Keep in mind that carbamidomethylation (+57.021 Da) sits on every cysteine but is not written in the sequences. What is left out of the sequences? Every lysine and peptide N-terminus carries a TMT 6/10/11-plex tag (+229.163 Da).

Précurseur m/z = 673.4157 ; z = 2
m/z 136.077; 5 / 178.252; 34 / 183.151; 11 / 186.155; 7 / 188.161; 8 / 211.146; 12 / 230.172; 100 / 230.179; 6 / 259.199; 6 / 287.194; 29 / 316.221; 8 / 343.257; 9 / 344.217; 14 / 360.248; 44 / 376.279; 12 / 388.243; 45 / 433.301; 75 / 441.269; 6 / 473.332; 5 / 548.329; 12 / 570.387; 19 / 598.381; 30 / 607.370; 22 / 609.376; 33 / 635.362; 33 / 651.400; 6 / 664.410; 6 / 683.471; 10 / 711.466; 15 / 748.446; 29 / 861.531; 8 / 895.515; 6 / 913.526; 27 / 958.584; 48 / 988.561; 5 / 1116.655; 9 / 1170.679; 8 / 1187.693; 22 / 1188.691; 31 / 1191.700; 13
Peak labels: 183.15 [PI-CO internal]; 211.15 [PI internal]; 230.17 [tag ion]; 259.20 [a1]; 287.19 [b1]; 360.25 [a2]; 376.28 [y1]; 388.24 [b2]; 433.30 [y2]; 548.33 [y3]; 570.39 [a4]; 598.38 [b4]; 635.36 [y4]; 664.41 [precursor-H2O^2]; 683.47 [a5]; 711.47 [b5]; 748.45 [y5]; 861.53 [y6]; 895.52 [b7-H2O]; 913.53 [b7]; 958.58 [y7]
Putative peptide: GTPILSDGK (very high, 99%)
Mods: only the fixed ones | Formula: C54[13C]8H106N12[15N]2O18 | Theoretical neutral mass: 1344.8019 Da | Precursor mass error: +11.1 ppm | Share of listed intensity explained: 70% | Bond coverage: 8 of 8 | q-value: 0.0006 | Source protein: Uncharacterized protein (Dhaf_3035, B8FZZ7) | Observed mass: 1344.817 Da | Residues whose order the peaks leave open: none

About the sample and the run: Sample species: Desulfitobacterium hafniense DCB-2. The sample: strain: DCB-2; material: cells; extract: OFF-Gel peptide fraction; fraction: 06. The sample was digested using trypsin. Setup: Orbitrap Fusion Lumos, HCD.